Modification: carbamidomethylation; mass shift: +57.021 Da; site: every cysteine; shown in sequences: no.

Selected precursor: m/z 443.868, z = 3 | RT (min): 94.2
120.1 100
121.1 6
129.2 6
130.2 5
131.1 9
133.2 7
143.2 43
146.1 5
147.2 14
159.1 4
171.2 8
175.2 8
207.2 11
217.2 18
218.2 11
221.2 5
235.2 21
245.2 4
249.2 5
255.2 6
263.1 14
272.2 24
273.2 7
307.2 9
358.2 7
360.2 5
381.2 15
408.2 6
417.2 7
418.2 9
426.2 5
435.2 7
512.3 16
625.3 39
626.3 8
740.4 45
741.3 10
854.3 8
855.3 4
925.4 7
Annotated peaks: imm. F (120.1); y1-18 (129.2); a2 (143.2); y1 (147.2); b2 (171.2); y2 (307.2); y3-18 (417.2); y3-17 (418.2); y3 (435.2); b9^2 (512.3); y4 (625.3); y4+i (626.3); y5 (740.4); y5+i (741.3); y6 (854.3); y6+i (855.3); y7 (925.4)
Top hit: GLFSANDW[+3.9949]QCK
Conf.: 90%
Other possibilities: -
Chemical formula: C57H84N16O19S
Theoretical neutral mass: 1328.5819 Da
Explained intensity: 62%
Bonds covered: 8 of 10
Taxon: Mus musculus
Order not shown by the fragments: G1-L2, F3-S4

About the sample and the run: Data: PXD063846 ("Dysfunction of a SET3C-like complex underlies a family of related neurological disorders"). Source species: Mus musculus. For digestion, trypsin was used. Fragmentation method: HCD. MS2 resolution: low (0.5 m/z tolerance).